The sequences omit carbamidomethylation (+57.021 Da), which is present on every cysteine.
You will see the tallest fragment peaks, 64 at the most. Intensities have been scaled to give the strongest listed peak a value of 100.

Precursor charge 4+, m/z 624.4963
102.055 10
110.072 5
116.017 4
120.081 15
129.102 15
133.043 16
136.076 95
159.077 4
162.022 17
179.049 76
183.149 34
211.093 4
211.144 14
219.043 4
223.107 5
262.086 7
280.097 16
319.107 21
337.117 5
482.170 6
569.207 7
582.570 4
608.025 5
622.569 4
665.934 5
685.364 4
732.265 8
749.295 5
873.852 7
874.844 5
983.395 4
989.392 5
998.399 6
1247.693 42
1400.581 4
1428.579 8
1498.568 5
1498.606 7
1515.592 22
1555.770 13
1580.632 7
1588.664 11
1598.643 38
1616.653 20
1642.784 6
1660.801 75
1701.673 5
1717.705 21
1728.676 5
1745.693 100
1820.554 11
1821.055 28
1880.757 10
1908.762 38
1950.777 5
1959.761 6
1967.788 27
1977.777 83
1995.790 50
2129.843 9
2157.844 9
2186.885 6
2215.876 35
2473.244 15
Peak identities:
102.055 imm(E)
110.072 imm(H)
120.081 imm(F)
133.043 imm(C(cam))
136.076 imm(Y)
159.077 internal-GT
179.049 y1
262.086 y2-H2O
280.097 y2
319.107 y3-H2O
337.117 y3
482.170 y4-H2O
569.207 y5-H2O
582.570 b13+++
665.934 b15+++
732.265 y6-H2O
749.295 b11-H2O++
989.392 b15-H2O++
998.399 b15++
1400.581 a10
1428.579 b10
1498.568 b11-NH3
1515.592 b11
1588.664 a12
1598.643 b12-H2O
1616.653 b12
1717.705 a13
1728.676 b13-NH3
1745.693 b13
1880.757 a14
1908.762 b14
1967.788 a15
1977.777 b15-H2O
1995.790 b15
2215.876 b17
Assignment: FTCHCRRSCYSTEYSYGTC, probability 99%
Modified residues: only the fixed ones
Chemical formula: C102H147N31O35S4
Error: +0.1 ppm
Matched intensity: 68%
Backbone bonds with an ion: 9 of 18
Protein: Defensin-6 (DEFA6, Q01524)
Neutral mass: 2493.956 Da
Order not shown by the fragments: F1-Y10

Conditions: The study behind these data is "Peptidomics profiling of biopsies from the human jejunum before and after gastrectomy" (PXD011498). Sample species: Homo sapiens. Biopsies were homogenised in 6 M guanidine HCl, proteins were precipitated with 80% acetonitrile, and peptides were cleaned by HLB micro-elution SPE, then reduced and alkylated. Nano/normal-flow LC-MS/MS ran on a Q Exactive Plus with data-dependent acquisition; peptides were identified in Peaks. Conditions of this sample: material: jejunum biopsy tissue; extract: peptides, guanidine HCl homogenate, acetonitrile precipitation, HLB solid phase extraction, reduced and alkylated. The peptides were analyzed without enzymatic digestion.